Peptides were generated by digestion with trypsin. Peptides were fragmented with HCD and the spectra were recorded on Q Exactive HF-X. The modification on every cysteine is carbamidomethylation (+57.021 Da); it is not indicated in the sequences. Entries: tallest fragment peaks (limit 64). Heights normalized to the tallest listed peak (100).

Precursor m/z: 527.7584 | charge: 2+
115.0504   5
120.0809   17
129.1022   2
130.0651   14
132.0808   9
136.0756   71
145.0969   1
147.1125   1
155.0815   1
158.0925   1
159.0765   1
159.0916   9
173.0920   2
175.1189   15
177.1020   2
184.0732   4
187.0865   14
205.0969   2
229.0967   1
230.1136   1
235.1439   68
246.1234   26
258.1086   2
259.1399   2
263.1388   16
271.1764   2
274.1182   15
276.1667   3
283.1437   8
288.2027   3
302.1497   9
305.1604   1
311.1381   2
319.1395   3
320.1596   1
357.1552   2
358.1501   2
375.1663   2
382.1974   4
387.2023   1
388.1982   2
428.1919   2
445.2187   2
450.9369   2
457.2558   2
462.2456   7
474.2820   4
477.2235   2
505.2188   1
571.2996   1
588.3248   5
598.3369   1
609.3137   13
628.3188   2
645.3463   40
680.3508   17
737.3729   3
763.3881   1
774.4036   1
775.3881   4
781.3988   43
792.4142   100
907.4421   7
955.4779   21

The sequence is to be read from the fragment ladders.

Precursor m/z 527.7584, charge 2+, neutral mass 1053.502 Da.

y-ion series, C-terminus onward, starting at 19.018 (water plus a proton):
y1 175.1189: +156.1011 = R
y2 276.1667: +101.0478 = T
y3 462.2456: +186.0789 = W
y4 609.3137: +147.0681 = F
y5 680.3508: +71.0371 = A
y6 781.3988: +101.0480 = T
MH+ - last y ion: 273.11 = perhaps C(+57.02) + L/I, or S + W (order unknown)

Reading the b ions from the N-terminus, with a proton (1.007) as the start:
b2 274.1182: +273.1109 = perhaps C(+57.02) + L/I, or S + W (order unknown)
b3 375.1663: +101.0481 = T

So far the sequence reads {273.1109}TAFWTR, with masses in place of the unread parts.

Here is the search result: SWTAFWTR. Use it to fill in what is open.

The gap of 273.1109 is SW, calculated 273.111.
The peptide's calculated mass is 1053.503 Da.

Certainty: high, 99%
Ions assigned:
* 120.0809 = immonium F
* 158.0925 = y1-NH3
* 159.0916 = immonium W
* 175.1189 = y1
* 246.1234 = a2
* 259.1399 = y2-NH3
* 274.1182 = b2
* 276.1667 = y2
* 302.1497 = int TAF-H2O
* 305.1604 = y4++
* 320.1596 = int TAF
* 357.1552 = b3-H2O
* 375.1663 = b3
* 382.1974 = y6-H2O++
* 428.1919 = b4-H2O
* 445.2187 = y3-NH3
* 462.2456 = y3
* 609.3137 = y4
* 680.3508 = y5
* 763.3881 = y6-H2O
* 781.3988 = y6
Looks chimeric with: VYFGNWLR, 2+, precursor 527.78. Ions: b2 263.1388, y2 288.2027, y3 474.2820, y4 588.3248, y5 645.3463, y6 792.4142, y7 955.4779